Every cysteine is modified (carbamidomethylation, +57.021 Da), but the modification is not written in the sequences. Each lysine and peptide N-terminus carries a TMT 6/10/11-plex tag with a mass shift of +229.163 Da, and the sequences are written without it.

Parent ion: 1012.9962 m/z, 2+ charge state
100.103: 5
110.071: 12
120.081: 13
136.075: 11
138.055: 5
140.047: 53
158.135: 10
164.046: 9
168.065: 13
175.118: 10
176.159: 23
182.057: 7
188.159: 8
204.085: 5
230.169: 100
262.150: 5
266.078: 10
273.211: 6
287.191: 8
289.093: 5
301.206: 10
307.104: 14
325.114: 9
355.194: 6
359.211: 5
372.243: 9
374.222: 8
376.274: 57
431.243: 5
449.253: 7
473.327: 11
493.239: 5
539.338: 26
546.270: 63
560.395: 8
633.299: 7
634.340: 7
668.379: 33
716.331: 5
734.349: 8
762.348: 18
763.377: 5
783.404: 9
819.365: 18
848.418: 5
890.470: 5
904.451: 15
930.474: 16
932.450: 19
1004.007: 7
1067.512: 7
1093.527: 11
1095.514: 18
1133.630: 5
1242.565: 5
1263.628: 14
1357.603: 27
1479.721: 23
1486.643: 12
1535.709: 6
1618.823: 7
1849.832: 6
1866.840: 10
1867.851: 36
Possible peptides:
- GSGDSEGLYFDEYK | 99%
Modified residues: only the fixed ones
Theoretical neutral mass: 2023.9780 Da
Error: -0.1 ppm
Intensity explained: 59%
Bonds covered: 13 of 13
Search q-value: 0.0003
Source protein: Xaa-Pro dipeptidyl-peptidase C-terminal domain-containing protein (NEMVEDRAFT_v1g136834, A7SXL0)
Observed mass: 2023.978 Da
Order not fixed by the main ion series: none
Fragment annotation:
100.103: 5 <unknown>
110.071: 12 <unknown>
120.081: 13 <Imm-F>
136.075: 11 <Imm-Y>
138.055: 5 <unknown>
140.047: 53 <unknown>
158.135: 10 <unknown>
164.046: 9 <unknown>
168.065: 13 <unknown>
175.118: 10 <unknown>
176.159: 23 <unknown>
182.057: 7 <unknown>
188.159: 8 <unknown>
204.085: 5 <unknown>
230.169: 100 <tag ion>
262.150: 5 <unknown>
266.078: 10 <unknown>
273.211: 6 <unknown>
287.191: 8 <b1>
289.093: 5 <unknown>
301.206: 10 <unknown>
307.104: 14 <unknown>
325.114: 9 <unknown>
355.194: 6 <unknown>
359.211: 5 <unknown>
372.243: 9 <unknown>
374.222: 8 <b2>
376.274: 57 <y1>
431.243: 5 <b3>
449.253: 7 <unknown>
473.327: 11 <unknown>
493.239: 5 <unknown>
539.338: 26 <y2>
546.270: 63 <b4>
560.395: 8 <unknown>
633.299: 7 <b5>
634.340: 7 <unknown>
668.379: 33 <y3>
716.331: 5 <unknown>
734.349: 8 <a6>
762.348: 18 <b6>
763.377: 5 <unknown>
783.404: 9 <y4>
819.365: 18 <b7>
848.418: 5 <unknown>
890.470: 5 <unknown>
904.451: 15 <a8>
930.474: 16 <y5>
932.450: 19 <b8>
1004.007: 7 <unknown>
1067.512: 7 <a9>
1093.527: 11 <y6>
1095.514: 18 <b9>
1133.630: 5 <unknown>
1242.565: 5 <b10>
1263.628: 14 <y8>
1357.603: 27 <b11>
1479.721: 23 <y10>
1486.643: 12 <b12>
1535.709: 6 <unknown>
1618.823: 7 <unknown>
1849.832: 6 <unknown>
1866.840: 10 <unknown>
1867.851: 36 <unknown>

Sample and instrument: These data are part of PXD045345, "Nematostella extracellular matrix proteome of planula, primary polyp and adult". The sample originates from Nematostella vectensis. Conditions of this sample: material: decellularized mesoglea (extracellular matrix). Enzyme used for proteolysis: trypsin. Instrument = Q Exactive.